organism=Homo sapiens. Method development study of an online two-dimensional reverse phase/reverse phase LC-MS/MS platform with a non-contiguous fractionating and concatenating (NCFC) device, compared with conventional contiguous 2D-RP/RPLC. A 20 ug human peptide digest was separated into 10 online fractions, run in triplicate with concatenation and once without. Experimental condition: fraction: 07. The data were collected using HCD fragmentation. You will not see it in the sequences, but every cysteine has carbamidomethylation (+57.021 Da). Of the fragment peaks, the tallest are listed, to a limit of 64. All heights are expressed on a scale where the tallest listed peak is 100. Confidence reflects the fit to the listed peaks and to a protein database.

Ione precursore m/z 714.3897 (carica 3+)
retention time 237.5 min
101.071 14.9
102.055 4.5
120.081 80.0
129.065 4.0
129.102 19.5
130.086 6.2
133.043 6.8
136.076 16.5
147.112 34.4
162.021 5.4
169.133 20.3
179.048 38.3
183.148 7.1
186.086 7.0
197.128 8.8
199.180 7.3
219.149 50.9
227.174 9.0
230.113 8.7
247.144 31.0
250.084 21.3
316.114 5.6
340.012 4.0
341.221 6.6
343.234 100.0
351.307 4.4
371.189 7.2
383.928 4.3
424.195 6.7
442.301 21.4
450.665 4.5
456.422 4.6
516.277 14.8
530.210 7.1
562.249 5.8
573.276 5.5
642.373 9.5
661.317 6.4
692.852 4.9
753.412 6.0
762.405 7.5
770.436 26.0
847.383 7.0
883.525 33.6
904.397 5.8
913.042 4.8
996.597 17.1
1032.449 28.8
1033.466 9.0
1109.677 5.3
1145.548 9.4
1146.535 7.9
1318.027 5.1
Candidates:
1. FVAEDVDAGQIILQEAVPVK [confident]
Molecular formula: C97H157N23O31 | Precursor mass error: +2.7 ppm | Share of listed intensity explained: 74% | Cleavages seen: 13 of 19 | From protein: Trifunctional purine biosynthetic protein adenosine-3 (GART, P22102) | Measured neutral mass: 2140.147 Da
Identified fragments: 147.112 y1, 343.234 y3, 442.301 y4, 642.373 y6, 770.436 y7, 883.525 y8, 996.597 y9, 1109.677 y10, 247.144 b2, 562.249 b5, 661.317 b6, 847.383 b8, 904.397 b9, 1032.449 b10, 1145.548 b11, 129.102 y1-H2O, 130.086 y1-NH3, 753.412 y7-NH3, 219.149 a2, 129.065 int(AG), 169.133 int(VP-CO), 186.086 int(GQ), 197.128 int(VP), 199.180 int(II-CO), 227.174 int(II), 316.114 int(AED), 371.189 int(LQE), 101.071 immonium Q, 102.055 immonium E, 120.081 immonium F